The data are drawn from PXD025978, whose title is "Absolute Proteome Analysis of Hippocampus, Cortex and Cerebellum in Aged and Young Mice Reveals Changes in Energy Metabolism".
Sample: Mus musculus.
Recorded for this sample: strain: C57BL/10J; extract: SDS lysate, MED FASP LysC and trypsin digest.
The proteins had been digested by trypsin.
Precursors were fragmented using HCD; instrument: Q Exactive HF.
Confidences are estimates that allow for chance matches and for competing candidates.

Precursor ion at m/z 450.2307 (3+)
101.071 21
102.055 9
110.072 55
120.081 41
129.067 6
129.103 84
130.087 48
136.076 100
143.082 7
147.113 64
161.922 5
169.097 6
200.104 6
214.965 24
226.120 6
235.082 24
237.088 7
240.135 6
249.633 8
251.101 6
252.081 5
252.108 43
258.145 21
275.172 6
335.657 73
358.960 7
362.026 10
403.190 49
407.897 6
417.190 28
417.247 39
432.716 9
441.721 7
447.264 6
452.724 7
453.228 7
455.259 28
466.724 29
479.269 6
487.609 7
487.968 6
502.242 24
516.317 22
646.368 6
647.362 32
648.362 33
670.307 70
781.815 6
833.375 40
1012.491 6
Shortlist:
1) FRHGGDYVAAQK, high
Modifications: none
Elemental formula: C60H89N19O17
Monoisotopic mass: 1347.6684 Da
Error: +1.4 ppm
Cleavages seen: 7 of 11
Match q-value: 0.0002
Order taken from the database: F1-G4, G5-D6
Identified fragments:
m/z 147.113: y1
m/z 275.172: y2
m/z 417.247: y4
m/z 516.317: y5
m/z 249.633: b4(2+)
m/z 670.307: b6
m/z 335.657: b6(2+)
m/z 833.375: b7
m/z 417.190: b7(2+)
m/z 466.724: b8(2+)
m/z 502.242: b9(2+)
m/z 129.103: y1-H2O
m/z 130.087: y1-NH3
m/z 258.145: y2-NH3
m/z 143.082: int AA
m/z 200.104: int AQ
m/z 252.108: int HGG
m/z 101.071: Imm-Q
m/z 110.072: Imm-H
m/z 120.081: Imm-F
m/z 136.076: Imm-Y